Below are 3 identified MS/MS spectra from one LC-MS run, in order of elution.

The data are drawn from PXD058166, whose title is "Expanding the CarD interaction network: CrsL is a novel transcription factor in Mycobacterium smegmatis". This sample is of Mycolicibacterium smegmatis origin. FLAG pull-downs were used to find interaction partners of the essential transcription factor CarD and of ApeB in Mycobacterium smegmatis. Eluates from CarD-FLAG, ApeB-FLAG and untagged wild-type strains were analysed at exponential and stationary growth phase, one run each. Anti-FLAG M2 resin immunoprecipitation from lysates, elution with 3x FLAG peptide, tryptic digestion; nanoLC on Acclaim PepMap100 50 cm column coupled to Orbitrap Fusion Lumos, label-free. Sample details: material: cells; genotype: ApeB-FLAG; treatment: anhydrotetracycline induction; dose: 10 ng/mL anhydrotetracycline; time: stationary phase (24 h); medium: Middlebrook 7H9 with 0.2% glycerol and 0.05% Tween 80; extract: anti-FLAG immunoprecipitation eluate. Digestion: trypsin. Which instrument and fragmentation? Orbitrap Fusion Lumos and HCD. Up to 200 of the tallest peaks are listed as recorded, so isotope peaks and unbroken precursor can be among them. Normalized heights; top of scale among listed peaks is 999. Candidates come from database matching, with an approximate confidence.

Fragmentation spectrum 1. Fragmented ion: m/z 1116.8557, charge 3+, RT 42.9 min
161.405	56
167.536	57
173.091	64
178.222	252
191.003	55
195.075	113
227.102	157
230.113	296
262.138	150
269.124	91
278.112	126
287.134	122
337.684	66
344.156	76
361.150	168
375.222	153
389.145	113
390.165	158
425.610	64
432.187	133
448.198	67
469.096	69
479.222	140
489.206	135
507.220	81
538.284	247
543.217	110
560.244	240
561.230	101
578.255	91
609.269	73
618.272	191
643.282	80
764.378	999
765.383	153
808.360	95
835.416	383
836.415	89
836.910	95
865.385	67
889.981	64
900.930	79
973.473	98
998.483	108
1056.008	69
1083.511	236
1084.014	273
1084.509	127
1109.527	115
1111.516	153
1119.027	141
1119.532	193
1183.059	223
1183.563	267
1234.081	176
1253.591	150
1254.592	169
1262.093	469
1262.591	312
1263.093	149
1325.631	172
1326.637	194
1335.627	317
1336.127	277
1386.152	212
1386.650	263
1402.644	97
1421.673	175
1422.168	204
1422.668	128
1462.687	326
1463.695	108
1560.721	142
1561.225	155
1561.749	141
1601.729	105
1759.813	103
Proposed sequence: TQGGYATFGTGAAGYGAQQVHAQQYAPEYLDK - confident
Theoretical neutral mass: 3347.5483 Da
Matched intensity: 79%
Bonds covered: 22 of 31
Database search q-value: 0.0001
Protein's organism: Mycolicibacterium smegmatis
Fragment ions:
173.091,internal AT
227.102,internal PE
230.113,b2
262.138,y2
269.124,b3-H2O
278.112,internal GGY
287.134,b3
344.156,b4
375.222,y3
390.165,internal PEY
479.222,a5
489.206,b5-H2O
507.220,b5
538.284,y4
560.244,b6-H2O
561.230,b6-NH3
578.255,b6
618.272,internal PEYLD
764.378,y6
765.383,y6 M+1
808.360,b8-H2O
835.416,y7
836.415,y7 M+1
865.385,b9-H2O
900.930,y15-NH3(2+)
973.473,y17(2+)
998.483,y8
1083.511,y19(2+)
1084.014,y19(2+) M+1
1084.509,y19(2+) M+2
1119.027,y20(2+)
1119.532,y20(2+) M+1
1183.059,y22(2+)
1183.563,y22(2+) M+1
1253.591,y24-NH3(2+)
1254.592,y10
1262.093,y24(2+)
1262.591,y24(2+) M+1
1263.093,y24(2+) M+2
1325.631,y11
1326.637,y11 M+1
1335.627,y25(2+)
1336.127,y25(2+) M+1
1386.152,y26(2+)
1386.650,y26(2+) M+1
1421.673,y27(2+)
1422.168,y27(2+) M+1
1422.668,y27(2+) M+2
1462.687,y12
1463.695,y12 M+1
1561.749,y13
1601.729,b31(2+)

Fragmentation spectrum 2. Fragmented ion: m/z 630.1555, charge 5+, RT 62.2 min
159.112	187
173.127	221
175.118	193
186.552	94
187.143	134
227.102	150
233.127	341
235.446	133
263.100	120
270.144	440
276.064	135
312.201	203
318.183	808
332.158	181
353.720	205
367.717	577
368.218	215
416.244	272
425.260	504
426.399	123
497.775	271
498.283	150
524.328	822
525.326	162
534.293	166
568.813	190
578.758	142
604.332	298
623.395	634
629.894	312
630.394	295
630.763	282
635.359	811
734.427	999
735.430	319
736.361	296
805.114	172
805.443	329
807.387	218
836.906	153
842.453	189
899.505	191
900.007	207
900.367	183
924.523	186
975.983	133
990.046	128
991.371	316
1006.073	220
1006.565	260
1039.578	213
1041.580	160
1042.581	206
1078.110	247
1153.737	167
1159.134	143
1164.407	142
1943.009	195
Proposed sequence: LRHVEVPYAATIIDRIEVFDSVVVIHR - fairly confident
Theoretical neutral mass: 3145.7400 Da
Matched intensity: 54%
Bonds covered: 12 of 26
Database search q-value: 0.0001
Fragment ions:
175.118,y1
263.100,internal FD
312.201,y5(2+)
318.183,b5(2+)
332.158,internal PYA
367.717,b6(2+)
368.218,b6(2+) M+1
416.244,b7(2+)
425.260,y3
497.775,b8(2+)
524.328,y4
525.326,y4 M+1
568.813,b10(2+)
623.395,y5
635.359,b5
734.427,b6
735.430,b6 M+1
805.114,y21(3+)
805.443,y21(3+) M+1
842.453,y14(2+)
924.523,y8
1006.073,y17(2+)
1041.580,y18(2+)

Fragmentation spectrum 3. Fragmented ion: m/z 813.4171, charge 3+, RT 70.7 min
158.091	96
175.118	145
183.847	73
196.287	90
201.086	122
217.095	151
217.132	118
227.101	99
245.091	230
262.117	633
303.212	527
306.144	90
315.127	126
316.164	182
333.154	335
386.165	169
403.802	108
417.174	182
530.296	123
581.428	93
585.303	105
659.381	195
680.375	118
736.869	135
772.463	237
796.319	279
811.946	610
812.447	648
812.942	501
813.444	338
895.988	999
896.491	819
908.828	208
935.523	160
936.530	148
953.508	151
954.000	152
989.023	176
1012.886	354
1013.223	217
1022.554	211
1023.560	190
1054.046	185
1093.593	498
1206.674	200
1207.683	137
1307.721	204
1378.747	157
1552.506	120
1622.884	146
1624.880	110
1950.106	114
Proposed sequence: FNAEADPAPFATIASYLGIADKR - confident
Theoretical neutral mass: 2437.2278 Da
Matched intensity: 59%
Bonds covered: 16 of 22
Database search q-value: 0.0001
Fragment ions:
158.091,y1-NH3
175.118,y1
201.086,internal AE
245.091,b2-NH3
262.117,b2
303.212,y2
315.127,internal NAE
316.164,internal APF
333.154,b3
386.165,internal NAEA
530.296,internal PFATI
585.303,internal PAPFAT
659.381,y6
772.463,y7
895.988,y17(2+)
896.491,y17(2+) M+1
935.523,y8
936.530,y8 M+1
953.508,y18(2+)
989.023,y19(2+)
1022.554,y9
1023.560,y9 M+1
1093.593,y10
1206.674,y11
1207.683,y11 M+1
1307.721,y12
1378.747,y13
1622.884,y15